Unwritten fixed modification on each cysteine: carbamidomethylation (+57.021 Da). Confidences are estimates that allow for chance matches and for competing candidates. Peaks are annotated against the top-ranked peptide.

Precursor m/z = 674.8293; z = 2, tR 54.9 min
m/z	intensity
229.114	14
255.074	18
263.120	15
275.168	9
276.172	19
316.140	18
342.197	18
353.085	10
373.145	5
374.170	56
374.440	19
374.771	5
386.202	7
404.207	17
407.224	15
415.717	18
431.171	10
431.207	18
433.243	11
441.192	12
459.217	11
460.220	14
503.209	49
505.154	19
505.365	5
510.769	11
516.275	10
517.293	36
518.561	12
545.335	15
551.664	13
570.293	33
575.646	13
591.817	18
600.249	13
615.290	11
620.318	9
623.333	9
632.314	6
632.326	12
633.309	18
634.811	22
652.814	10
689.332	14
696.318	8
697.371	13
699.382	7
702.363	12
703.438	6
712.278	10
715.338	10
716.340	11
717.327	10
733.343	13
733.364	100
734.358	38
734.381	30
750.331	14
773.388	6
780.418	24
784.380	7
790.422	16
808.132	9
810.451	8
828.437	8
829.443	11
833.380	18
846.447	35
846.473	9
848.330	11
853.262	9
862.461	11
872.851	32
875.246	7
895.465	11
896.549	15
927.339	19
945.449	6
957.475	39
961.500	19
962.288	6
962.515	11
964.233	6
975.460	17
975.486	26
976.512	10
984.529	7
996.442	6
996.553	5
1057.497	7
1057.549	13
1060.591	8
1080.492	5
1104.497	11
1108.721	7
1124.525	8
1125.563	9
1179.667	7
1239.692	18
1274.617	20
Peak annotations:
275.168,y2
404.207,y3
517.293,y4
632.326,y5
733.364,y6
846.447,y7
975.486,y8
374.170,b3
503.209,b4
717.327,b6
945.449,b8
386.202,y3-H2O
615.290,y5-NH3
716.340,y6-NH3
828.437,y7-H2O
957.475,y8-H2O
342.197,internal VEL
Ranking:
#1 [Gln->pyro-Glu]-QYVELTDLEQK: 99%
Modified residues: cyclisation to pyroglutamate on the N-terminus
Precursor mass error: -8.7 ppm
Explained intensity: 30%
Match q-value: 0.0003

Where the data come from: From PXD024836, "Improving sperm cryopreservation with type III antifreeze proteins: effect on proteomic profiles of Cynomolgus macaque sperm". Proteins were digested with trypsin. Acquisition instrument: timsTOF Pro.